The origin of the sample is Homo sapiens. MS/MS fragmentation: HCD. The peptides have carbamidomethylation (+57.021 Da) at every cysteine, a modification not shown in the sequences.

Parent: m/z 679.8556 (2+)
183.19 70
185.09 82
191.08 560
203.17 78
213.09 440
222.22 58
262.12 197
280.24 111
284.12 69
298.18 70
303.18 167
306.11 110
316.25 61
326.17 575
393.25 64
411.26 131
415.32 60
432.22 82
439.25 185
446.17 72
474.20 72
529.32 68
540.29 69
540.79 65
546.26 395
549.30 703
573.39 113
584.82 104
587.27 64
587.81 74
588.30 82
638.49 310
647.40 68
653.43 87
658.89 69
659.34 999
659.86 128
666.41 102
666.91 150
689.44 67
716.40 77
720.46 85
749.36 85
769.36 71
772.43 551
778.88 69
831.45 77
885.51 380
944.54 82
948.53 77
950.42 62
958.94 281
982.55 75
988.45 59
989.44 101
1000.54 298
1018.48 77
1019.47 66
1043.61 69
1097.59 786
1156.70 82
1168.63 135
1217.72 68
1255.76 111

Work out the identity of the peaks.
y2 +QR	303.18
y3 +E	432.22
y4 +N	546.26
y5 +I	659.34
y6 +I	772.43
y7 +L	885.51
y8 +D	1000.54
y9 +P	1097.59
y9++	549.30
y10 +A	1168.63
y10++	584.82
b1 +[Carbamyl]-F	191.08
b2 +A	262.12
b4 +PD	474.20
y9-H2O++	540.29
y9-NH3++	540.79
int PD-CO	185.09
int PD	213.09
int APD	284.12
int PDL	326.17
int PDLI	439.25

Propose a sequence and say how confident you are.
[Carbamyl]-FAPDLIINEQR
Estimated probability: 0.85
Not ruled out: [Carbamyl]-FAPDLILNEQR - 0.15
Mass alone cannot separate the I and L versions.